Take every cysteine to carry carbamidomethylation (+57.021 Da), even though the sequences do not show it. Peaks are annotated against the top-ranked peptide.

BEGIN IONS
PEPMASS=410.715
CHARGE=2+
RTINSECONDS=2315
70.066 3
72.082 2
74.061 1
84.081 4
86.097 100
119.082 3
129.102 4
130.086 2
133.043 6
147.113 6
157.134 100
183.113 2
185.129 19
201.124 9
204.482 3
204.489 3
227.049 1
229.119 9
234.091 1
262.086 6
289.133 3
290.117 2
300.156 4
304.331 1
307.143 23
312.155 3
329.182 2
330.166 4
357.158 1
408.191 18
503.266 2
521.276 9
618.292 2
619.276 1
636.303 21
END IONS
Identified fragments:
74.061  immonium T
84.081  immonium K-NH3
86.097  immonium L/I
129.102  y1-H2O
130.086  y1-NH3
133.043  immonium C(cam)
147.113  y1
157.134  a2
185.129  b2
201.124  int. LD-CO
229.119  int. LD
234.091  int. TC-CO
262.086  int. TC
289.133  y2-H2O
290.117  y2-NH3
300.156  b3
307.143  y2
312.155  int. DLT-H2O
330.166  int. DLT
408.191  y3
503.266  y4-H2O
521.276  y4
618.292  y5-H2O
619.276  y5-NH3
636.303  y5
Candidate peptides:
#1 ALDLTCK, near certain
Chemical formula: C34H61N9O12S
Share of listed intensity explained: 95%
Bonds covered: 5 of 6
Measured neutral mass: 819.415 Da
Residues the ladder does not order: A1-L2

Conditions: The enzyme used for digestion was trypsin. Measured on Q Exactive.